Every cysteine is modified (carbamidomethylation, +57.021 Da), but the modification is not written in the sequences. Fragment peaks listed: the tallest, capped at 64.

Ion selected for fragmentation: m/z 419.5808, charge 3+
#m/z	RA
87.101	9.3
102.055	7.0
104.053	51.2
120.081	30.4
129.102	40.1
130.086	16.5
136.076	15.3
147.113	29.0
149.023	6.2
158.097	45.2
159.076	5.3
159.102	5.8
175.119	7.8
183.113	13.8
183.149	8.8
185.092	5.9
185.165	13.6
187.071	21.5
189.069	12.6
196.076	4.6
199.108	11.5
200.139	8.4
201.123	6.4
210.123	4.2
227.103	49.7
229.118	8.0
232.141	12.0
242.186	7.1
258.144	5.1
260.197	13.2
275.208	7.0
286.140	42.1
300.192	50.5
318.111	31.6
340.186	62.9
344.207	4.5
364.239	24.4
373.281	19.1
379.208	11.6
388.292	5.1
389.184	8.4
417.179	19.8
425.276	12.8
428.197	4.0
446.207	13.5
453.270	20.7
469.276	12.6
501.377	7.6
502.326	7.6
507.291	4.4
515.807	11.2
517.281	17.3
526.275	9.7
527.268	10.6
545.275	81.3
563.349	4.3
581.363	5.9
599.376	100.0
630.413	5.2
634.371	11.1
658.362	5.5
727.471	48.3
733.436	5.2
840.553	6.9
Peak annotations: imm E = 102.055, imm M = 104.053, y(1)-H2O = 129.102, y(1)-NH3 = 130.086, y(1) = 147.113, y(2)-H2O = 242.186, y(2) = 260.197, internal GEV = 286.140, y(5)^2 = 300.192, internal MGE = 318.111, internal IPE = 340.186, y(3) = 373.281, internal MGEV = 417.179, b(4)-H2O = 428.197, b(4) = 446.207, internal IPEL = 453.270, y(4) = 502.326, a(5) = 517.281, b(5)-H2O = 527.268, b(5) = 545.275, y(5)-H2O = 581.363, y(5) = 599.376, b(6) = 658.362
Peptide candidates:
1) KMGEVIPELLK, probability 99%
PTMs: none; Formula: C57H101N13O16S; Calculated mass: 1255.7210 Da; Precursor error: -0.3 ppm; Share of listed intensity explained: 56%; Bond coverage: 7 of 10; Residues the ladder does not order: K1-E4

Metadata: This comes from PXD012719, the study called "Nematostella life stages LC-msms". Species sampled: Nematostella vectensis. The proteins were cleaved with trypsin. Precursors were fragmented using HCD; instrument: Q Exactive.